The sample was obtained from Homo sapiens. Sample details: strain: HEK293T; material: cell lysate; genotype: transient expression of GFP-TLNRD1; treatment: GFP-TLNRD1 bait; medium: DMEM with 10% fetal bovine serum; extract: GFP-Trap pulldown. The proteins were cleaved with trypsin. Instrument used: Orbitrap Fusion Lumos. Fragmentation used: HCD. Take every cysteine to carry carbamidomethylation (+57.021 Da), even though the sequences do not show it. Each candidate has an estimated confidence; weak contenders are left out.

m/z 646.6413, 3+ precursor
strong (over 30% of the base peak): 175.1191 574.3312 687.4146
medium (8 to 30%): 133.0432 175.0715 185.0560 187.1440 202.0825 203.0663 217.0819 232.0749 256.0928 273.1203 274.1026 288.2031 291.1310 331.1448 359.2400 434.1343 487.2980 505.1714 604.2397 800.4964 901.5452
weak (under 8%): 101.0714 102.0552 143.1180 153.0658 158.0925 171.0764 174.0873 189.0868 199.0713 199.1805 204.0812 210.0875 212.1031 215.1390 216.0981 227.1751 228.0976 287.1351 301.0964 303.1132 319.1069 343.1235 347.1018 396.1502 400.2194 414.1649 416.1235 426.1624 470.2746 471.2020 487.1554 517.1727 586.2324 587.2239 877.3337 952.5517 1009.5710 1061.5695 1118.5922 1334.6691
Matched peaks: Q immonium = 101.0714 | E immonium = 102.0552 | C(cam) immonium = 133.0432 | y1-NH3 = 158.0925 | a2 = 175.0715 | y1 = 175.1191 | b2-H2O = 185.0560 | internal TL-CO = 187.1440 | internal SE-CO = 189.0868 | internal SE-H2O = 199.0713 | internal LL-CO = 199.1805 | b2 = 203.0663 | internal AC-CO = 204.0812 | internal TL = 215.1390 | internal SQ = 216.0981 | internal SE = 217.0819 | internal LL = 227.1751 | internal AC = 232.0749 | b3-H2O = 256.0928 | b3 = 274.1026 | internal SQA = 287.1351 | y2 = 288.2031 | internal SAC-H2O = 301.0964 | internal ACA = 303.1132 | internal SAC = 319.1069 | internal CAV = 331.1448 | internal EGC = 347.1018 | y3 = 359.2400 | internal LSQA = 400.2194 | b4-H2O = 416.1235 | b4 = 434.1343 | y4-NH3 = 470.2746 | b5-H2O = 487.1554 | y4 = 487.2980 | b5 = 505.1714 | y5 = 574.3312 | b6-H2O = 586.2324 | b6 = 604.2397 | y6 = 687.4146 | y7 = 800.4964 | b9 = 877.3337 | y8 = 901.5452 | y9 = 1061.5695 | y10 = 1118.5922 | y12 = 1334.6691
Proposed sequence: N[Deamidated]SACAVSEGCTLLSQALR 0.98
PTMs: deamidation on N1 | Chemical formula: C77H132N24O30S2 | Calculated mass: 1936.8983 Da | Error: +2.0 ppm | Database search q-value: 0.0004 | From protein: Talin rod domain-containing protein 1 (TLNRD1, Q9H1K6) | Neutral mass: 1936.902 Da | Residues the ladder does not order: N1-S2, S7-E8